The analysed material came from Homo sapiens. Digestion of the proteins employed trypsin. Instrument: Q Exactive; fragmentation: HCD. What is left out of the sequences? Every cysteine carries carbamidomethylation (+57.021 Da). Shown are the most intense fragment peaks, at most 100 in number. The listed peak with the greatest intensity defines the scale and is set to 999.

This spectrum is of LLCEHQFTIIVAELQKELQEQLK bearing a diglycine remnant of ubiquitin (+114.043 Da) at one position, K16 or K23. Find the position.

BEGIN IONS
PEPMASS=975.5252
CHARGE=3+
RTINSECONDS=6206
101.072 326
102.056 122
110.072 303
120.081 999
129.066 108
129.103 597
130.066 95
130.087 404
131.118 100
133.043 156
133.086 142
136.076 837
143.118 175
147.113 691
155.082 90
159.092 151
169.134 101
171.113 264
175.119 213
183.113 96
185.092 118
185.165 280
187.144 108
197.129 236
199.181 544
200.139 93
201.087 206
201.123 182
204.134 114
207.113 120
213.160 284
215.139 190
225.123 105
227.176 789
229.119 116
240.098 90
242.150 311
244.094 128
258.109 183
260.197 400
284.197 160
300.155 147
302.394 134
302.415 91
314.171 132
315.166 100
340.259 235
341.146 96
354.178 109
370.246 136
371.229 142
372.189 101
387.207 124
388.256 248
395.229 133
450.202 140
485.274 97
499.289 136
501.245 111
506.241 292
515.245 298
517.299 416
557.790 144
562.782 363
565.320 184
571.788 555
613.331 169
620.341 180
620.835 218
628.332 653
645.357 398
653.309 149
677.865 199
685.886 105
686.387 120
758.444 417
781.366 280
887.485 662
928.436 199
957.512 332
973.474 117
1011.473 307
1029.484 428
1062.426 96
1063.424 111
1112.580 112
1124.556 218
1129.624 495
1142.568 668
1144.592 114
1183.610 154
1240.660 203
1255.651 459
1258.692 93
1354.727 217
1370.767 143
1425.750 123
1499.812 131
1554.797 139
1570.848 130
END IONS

Checked against y1 at 147.113, y6 at 758.444 and y7 at 887.485: K16 fits, no fit for K23. The peptide is LLCEHQFTIIVAELQK(+114.04)ELQEQLK, with the modification on K16.

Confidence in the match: 99%
Matched peaks: 120.081 imm(F); 227.176 b2; 147.113 y1; 1142.568 b9; 887.485 y7; 628.332 b10^2; 129.103 y1-H2O; 571.788 b9^2; 199.181 a2; 1129.624 y8; 1255.651 b10; 1029.484 b8; 758.444 y6; 517.299 y4; 130.087 y1-NH3; 260.197 y2; 645.357 y5; 562.782 b9-H2O^2; 101.072 imm(Q); 242.150 internal-LQ; 1011.473 b8-H2O; 110.072 imm(H); 515.245 b8^2; 506.241 b8-H2O^2; 213.160 internal-IV; 185.165 internal-IV-CO; 781.366 b6; 171.113 internal-VA; 388.256 y3; 197.129 internal-TI-H2O; 620.835 y9-NH3^2; 1124.556 b9-H2O; 1354.727 b11; 201.087 internal-AE; 1240.660 y9-NH3; 928.436 b7; 677.865 b11^2; 215.139 internal-TI; 565.320 y8^2; 258.109 internal-QE; 620.341 y9-H2O^2; 143.118 internal-VA-CO; 613.331 internal-ELQK(+114.04); 284.197 internal-IVA; 133.043 imm(C(cam)); 653.309 b5; 300.155 internal-VAE; 1370.767 y10; 371.229 y3-NH3; 1554.797 b13; 499.289 y4-H2O; 370.246 y3-H2O; 314.171 internal-AEL; 1499.812 y11; 1570.848 y12; 387.207 b3; 1425.750 b12; 102.056 imm(E); 686.387 y10^2 iso1; 354.178 internal-K(+114.04)E-H2O; 187.144 internal-TI-CO; 685.886 y10^2; 372.189 internal-K(+114.04)E; 485.274 internal-K(+114.04)EL; 240.098 internal-QE-H2O